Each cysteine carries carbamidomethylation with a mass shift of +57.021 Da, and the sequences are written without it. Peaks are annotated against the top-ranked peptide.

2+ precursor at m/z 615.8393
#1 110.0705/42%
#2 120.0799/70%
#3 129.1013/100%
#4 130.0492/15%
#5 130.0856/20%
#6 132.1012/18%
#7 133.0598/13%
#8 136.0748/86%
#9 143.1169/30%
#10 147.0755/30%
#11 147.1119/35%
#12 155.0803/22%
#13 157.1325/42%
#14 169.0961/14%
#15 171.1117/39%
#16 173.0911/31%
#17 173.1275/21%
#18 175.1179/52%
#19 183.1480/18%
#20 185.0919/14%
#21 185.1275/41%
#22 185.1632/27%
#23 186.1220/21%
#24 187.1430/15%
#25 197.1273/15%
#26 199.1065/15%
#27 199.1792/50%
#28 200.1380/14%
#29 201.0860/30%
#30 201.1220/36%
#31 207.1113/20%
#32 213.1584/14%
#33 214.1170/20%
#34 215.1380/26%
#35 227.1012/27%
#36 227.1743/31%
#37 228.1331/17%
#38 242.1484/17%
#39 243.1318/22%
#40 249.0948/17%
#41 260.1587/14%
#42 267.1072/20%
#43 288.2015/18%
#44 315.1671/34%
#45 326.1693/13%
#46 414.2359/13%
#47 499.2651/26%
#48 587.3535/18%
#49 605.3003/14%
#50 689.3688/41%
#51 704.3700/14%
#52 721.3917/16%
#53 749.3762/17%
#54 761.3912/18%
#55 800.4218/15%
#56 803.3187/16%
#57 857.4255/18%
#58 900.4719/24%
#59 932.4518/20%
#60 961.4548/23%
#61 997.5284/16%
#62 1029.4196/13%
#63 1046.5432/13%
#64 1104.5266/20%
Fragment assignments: 110.0705 imm. H; 129.1013 y1-H2O+; 130.0856 y1-NH3+; 136.0748 imm. Y; 147.1119 y1+; 249.0948 b2-H2O+; 267.1072 b2+; 499.2651 b8++; 997.5284 b8+
Peptide call: EHLIVELYSK
Confidence in the match: probable, 85%
Runners-up: none close
Mods: none; Molecular formula: C57H91N13O17; Calculated mass: 1229.6656 Da; Mass error: -1.3 ppm; Explained intensity: 22%; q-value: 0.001

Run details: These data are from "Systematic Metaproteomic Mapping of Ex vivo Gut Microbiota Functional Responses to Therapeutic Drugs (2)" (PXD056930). Sample details: organism: human gut metagenome; material: feces (ex vivo cultured gut microbiota). Digestion of the proteins employed trypsin. Spectra were acquired by HCD fragmentation; the instrument was Orbitrap Exploris 480.